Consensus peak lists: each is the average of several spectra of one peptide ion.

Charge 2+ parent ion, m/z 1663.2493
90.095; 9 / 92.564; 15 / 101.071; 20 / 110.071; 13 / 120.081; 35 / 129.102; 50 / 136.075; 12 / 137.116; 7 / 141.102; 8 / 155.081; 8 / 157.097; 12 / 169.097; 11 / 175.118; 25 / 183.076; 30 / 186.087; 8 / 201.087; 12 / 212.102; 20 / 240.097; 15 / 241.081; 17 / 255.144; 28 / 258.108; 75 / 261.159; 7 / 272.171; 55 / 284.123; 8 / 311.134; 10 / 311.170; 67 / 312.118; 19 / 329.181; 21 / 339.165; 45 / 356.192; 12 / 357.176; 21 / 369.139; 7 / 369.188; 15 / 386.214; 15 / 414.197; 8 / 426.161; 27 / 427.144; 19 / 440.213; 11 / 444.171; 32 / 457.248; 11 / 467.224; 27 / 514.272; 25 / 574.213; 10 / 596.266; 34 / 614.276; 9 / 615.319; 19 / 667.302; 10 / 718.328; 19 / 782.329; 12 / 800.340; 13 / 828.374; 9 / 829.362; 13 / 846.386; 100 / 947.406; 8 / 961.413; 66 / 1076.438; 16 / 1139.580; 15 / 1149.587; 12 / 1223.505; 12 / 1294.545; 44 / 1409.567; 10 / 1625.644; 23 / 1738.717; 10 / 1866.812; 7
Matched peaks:
mz,ion
101.071,Q immonium
120.081,F immonium
129.102,internal GV-CO
157.097,internal GV
175.118,y1+
183.076,b2-H2O+
186.087,internal AN
201.087,b2+
212.102,internal NP
240.097,b3-H2O+
255.144,y2-NH3+
258.108,b3+
261.159,internal FL
272.171,y2+
329.181,a4+
339.165,b4-H2O+
356.192,internal AGVQ
357.176,b4+
369.188,y3-NH3+
386.214,y3+
414.197,internal GVQE
444.171,internal QEAD
457.248,y4+
467.224,b5-H2O+
514.272,y5+
596.266,b6-H2O+
614.276,b6+
615.319,y6+
667.302,b7-H2O+
718.328,y7+
782.329,b8-H2O+
800.340,b8+
828.374,y8-H2O+
829.362,y8-NH3+
846.386,y8+
947.406,b9+
961.413,y9+
1076.438,y10+
1223.505,y11+
1294.545,y12+
1409.567,y13+
1625.644,y15+
1738.717,y16+
1866.812,y17+
Sequence: EAGVQEADFLANVDKLSEDAFDDQCTGANPR
How sure: almost certain, 99%
Competing matches: -
Mods: none | Bonds covered: 22 of 30 | From protein: Bifunctional aldehyde-alcohol dehydrogenase AdhE (adhE, P0A9Q7)

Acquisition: The sample comes from Escherichia coli. Fragmentation by HCD.